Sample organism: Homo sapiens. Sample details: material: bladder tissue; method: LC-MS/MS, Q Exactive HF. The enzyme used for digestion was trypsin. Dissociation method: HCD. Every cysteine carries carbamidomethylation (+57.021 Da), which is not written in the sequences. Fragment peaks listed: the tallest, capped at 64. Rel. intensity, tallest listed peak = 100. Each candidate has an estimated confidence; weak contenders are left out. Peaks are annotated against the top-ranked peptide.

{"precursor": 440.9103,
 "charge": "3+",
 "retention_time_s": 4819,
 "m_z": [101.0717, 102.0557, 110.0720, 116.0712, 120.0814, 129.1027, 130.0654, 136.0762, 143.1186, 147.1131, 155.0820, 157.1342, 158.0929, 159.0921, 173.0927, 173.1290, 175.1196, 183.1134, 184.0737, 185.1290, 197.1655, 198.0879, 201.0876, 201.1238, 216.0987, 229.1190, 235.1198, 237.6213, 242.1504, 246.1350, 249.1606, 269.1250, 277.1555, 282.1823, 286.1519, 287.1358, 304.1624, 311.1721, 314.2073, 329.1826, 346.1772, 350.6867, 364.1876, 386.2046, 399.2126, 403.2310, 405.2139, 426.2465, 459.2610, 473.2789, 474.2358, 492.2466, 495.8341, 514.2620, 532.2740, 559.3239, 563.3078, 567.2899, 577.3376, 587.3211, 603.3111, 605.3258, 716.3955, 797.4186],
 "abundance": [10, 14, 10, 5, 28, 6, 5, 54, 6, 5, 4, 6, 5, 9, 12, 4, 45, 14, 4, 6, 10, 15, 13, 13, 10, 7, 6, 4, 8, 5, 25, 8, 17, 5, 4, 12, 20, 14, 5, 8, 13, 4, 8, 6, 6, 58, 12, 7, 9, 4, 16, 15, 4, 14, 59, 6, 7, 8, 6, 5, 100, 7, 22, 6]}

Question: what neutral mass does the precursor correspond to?
That works out to 1319.709 Da: (m/z − 1.00728) × 3.

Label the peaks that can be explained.
175.1196  y1+
304.1624  y2+
403.2310  y3+
532.2740  y4+
603.3111  y5+
716.3955  y6+
277.1555  b2+
405.2139  b3+
492.2466  b4+
605.3258  b5+
158.0929  y1-NH3+
286.1519  y2-H2O+
287.1358  y2-NH3+
386.2046  y3-NH3+
514.2620  y4-H2O+
474.2358  b4-H2O+
587.3211  b5-H2O+
249.1606  a2+
577.3376  a5+
157.1342  LA-CO internal
173.0927  AE-CO internal
173.1290  SL-CO internal
183.1134  SL-H2O internal
185.1290  LA internal
198.0879  QS-H2O internal
201.0876  AE internal
201.1238  SL internal
216.0987  QS internal
229.1190  EV internal
242.1504  LQ internal
311.1721  LQS-H2O internal
314.2073  SLL internal
329.1826  LQS internal
101.0717  Imm-Q
102.0557  Imm-E
136.0762  Imm-Y

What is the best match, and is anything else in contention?
YLQSLLAEVER, 99%

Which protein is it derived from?
Luc7-like protein 3 (LUC7L3, O95232), residues 88 to 98.

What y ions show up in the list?
y1, y2, y3, y4, y5 and y6.

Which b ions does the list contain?
b2, b3, b4 and b5.